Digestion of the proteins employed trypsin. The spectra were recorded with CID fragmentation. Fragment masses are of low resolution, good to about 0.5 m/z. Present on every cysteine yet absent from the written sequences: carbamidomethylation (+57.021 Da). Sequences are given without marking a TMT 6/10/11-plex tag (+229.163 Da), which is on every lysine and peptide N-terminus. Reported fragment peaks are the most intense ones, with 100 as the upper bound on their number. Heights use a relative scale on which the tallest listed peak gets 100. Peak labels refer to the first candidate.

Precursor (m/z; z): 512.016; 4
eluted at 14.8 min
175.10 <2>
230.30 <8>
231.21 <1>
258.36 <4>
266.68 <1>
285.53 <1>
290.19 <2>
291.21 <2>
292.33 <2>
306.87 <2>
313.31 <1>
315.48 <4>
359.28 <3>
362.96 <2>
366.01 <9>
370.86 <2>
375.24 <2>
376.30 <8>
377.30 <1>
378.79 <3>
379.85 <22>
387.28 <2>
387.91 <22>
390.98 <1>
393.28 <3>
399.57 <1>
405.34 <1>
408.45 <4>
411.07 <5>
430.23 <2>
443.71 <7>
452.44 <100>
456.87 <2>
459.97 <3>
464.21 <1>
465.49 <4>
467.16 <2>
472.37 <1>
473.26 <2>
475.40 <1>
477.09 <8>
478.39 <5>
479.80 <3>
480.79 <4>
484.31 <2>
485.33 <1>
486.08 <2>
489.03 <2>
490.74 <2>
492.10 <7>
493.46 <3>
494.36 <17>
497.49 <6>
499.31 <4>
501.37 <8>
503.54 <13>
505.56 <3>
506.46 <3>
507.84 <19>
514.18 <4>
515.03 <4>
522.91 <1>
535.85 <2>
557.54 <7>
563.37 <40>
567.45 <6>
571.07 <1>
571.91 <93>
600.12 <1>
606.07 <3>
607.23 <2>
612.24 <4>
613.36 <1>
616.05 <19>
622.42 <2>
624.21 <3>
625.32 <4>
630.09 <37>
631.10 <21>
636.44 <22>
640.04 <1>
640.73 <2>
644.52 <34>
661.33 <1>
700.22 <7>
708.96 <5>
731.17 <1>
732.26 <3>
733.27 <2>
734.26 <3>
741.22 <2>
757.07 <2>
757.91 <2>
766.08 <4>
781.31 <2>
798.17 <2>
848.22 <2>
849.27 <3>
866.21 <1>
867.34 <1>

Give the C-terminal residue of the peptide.
K, lysine.

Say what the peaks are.
376.30  y1
387.91  y4 2+
452.44  y5 2+
567.45  y7 2+
616.05  y8 2+
644.52  y9 2+
708.96  y10 2+
766.08  y11 2+
379.85  b4 2+
456.87  b6 2+
571.91  b8 2+
636.44  b9 2+
507.84  prec-H2O 4+
377.30  y1 M+1

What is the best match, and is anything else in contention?
1) ERNEGPDDEQNRK, almost certain, 99%